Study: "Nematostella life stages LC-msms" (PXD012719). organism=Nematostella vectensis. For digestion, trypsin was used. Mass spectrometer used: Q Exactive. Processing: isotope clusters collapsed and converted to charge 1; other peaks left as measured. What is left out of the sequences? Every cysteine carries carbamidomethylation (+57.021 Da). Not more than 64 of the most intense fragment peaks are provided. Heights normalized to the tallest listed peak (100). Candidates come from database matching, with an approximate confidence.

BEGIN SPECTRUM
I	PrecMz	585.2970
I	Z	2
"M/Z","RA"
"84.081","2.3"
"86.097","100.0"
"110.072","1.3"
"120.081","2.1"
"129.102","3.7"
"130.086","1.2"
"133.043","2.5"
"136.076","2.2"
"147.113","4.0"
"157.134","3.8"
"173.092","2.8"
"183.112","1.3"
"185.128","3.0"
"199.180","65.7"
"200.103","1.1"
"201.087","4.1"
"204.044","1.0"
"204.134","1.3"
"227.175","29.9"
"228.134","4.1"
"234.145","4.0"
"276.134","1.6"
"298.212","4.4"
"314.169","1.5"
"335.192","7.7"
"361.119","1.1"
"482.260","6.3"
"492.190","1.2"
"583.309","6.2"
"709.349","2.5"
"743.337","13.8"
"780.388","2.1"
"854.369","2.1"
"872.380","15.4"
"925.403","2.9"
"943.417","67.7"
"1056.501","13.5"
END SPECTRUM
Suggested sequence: ILAECTFTSK (99%)
Modified residues: only the fixed ones | Chemical formula: C51H84N12O17S | Theoretical neutral mass: 1168.5798 Da | Mass error: -0.3 ppm | Bonds covered: 9 of 9 | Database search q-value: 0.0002
Fragment ions: imm. K-NH3 84.081 | imm. L/I 86.097 | imm. F 120.081 | y1-H2O 129.102 | y1-NH3 130.086 | imm. C(cam) 133.043 | y1 147.113 | internal LA-CO 157.134 | internal AE-CO 173.092 | internal LA 185.128 | a2 199.180 | internal AE 201.087 | b2 227.175 | y2 234.145 | b3 298.212 | internal LAE 314.169 | y3 335.192 | internal AEC 361.119 | y4 482.260 | y5 583.309 | y6 743.337 | y7-H2O 854.369 | y7 872.380 | y8-H2O 925.403 | y8 943.417 | y9 1056.501